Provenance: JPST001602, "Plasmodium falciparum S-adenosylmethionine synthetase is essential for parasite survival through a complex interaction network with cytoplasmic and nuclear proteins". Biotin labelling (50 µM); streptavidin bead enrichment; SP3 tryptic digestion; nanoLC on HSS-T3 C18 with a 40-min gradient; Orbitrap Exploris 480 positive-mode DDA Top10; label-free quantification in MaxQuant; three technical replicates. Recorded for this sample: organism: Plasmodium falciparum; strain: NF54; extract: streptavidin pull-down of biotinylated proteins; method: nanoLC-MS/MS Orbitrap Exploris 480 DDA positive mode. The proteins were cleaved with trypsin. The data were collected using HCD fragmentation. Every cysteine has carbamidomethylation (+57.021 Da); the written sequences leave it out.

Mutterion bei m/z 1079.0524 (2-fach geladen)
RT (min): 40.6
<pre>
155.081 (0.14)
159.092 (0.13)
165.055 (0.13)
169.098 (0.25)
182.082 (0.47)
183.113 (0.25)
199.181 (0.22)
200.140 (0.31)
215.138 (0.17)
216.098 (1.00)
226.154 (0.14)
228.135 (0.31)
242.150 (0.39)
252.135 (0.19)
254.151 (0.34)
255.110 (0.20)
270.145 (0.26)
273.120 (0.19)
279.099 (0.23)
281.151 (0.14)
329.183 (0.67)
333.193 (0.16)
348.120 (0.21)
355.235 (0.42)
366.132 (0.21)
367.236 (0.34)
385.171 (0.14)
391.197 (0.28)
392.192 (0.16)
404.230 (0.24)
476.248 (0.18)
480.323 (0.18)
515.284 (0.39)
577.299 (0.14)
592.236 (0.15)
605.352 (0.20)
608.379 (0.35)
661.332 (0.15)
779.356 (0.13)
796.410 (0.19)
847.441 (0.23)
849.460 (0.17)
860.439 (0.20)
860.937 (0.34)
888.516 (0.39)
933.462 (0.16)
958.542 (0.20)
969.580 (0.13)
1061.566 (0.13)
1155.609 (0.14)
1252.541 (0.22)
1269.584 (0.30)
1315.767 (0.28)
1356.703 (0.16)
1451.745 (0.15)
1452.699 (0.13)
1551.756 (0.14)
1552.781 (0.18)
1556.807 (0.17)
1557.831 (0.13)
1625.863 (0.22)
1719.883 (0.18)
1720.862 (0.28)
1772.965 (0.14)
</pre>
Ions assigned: 182.082 -> y1 +Y; 281.151 -> y2 +V; 888.516 -> y8; 216.098 -> b2 +SQ; 329.183 -> b3 +I; 476.248 -> b4 +F; 577.299 -> b5 +T; 1269.584 -> b11; 391.197 -> y3-H2O; 661.332 -> b6-NH3; 1252.541 -> b11-NH3; 254.151 -> internal-PGV; 355.235 -> internal-LIQ; 367.236 -> internal-PGVL; 480.323 -> internal-PGVLI; 608.379 -> internal-PGVLIQ
Hits: {"SQIFTTYADNQPGVLIQVY": 0.85}
Modified residues: none
Theoretical neutral mass: 2156.0790 Da
Precursor mass error: +5.2 ppm
Share of listed intensity explained: 37%
Backbone bonds with an ion: 7 of 18
Specificity: one end was not made by the enzyme
Residues the ladder does not order: S1-Q2, T6-Q11, P12-Q17